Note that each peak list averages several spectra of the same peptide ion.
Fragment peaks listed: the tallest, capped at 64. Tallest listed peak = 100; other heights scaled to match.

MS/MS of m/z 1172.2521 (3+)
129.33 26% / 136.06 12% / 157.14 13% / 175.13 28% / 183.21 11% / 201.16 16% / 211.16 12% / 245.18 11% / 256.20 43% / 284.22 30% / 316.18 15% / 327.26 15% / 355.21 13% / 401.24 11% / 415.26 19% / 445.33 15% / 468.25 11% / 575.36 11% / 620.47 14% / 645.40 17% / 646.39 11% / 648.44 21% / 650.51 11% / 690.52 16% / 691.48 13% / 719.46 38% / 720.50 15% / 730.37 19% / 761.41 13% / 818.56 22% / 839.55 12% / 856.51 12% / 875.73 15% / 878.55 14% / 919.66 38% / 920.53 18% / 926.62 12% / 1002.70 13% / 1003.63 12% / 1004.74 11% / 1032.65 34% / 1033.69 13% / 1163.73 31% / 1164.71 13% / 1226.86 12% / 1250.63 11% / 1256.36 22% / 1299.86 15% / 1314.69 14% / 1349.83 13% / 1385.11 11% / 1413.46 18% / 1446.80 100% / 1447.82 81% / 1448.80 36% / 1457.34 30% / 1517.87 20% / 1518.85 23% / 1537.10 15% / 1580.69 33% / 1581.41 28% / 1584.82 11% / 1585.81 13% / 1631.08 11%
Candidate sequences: {"GVVVSC(cam)SGGNSGPRPATVSN(deam)LAPWMLTVAASSIDR": "90%", "GVVVSC(cam)SGGN(deam)SGPRPATVSNLAPWMLTVAASSIDR": "5%"}
The fragments leave the site open.
Chemical formula: C149H244N44O50S2
Explained peaks, assuming the first: 157.14 b2 | 175.13 y1 | 256.20 b3 | 355.21 b4 | 648.44 y6 | 719.46 y7 | 720.50 y7 isotope | 818.56 y8 | 919.66 y9 | 920.53 y9 isotope | 1032.65 y10 | 1033.69 y10 isotope | 1163.73 y11 | 1164.71 y11 isotope | 1256.36 y24^2 | 1299.86 y25^2 | 1314.69 b14 | 1349.83 y12 | 1385.11 y27^2 | 1446.80 y13 | 1447.82 y13 isotope | 1457.34 y29^2 | 1517.87 y14 | 1518.85 y14 isotope | 1580.69 y31^2

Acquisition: Sample organism: Zea mays. How were the ions fragmented? By HCD. Expect fragment mass errors of up to 0.5 m/z.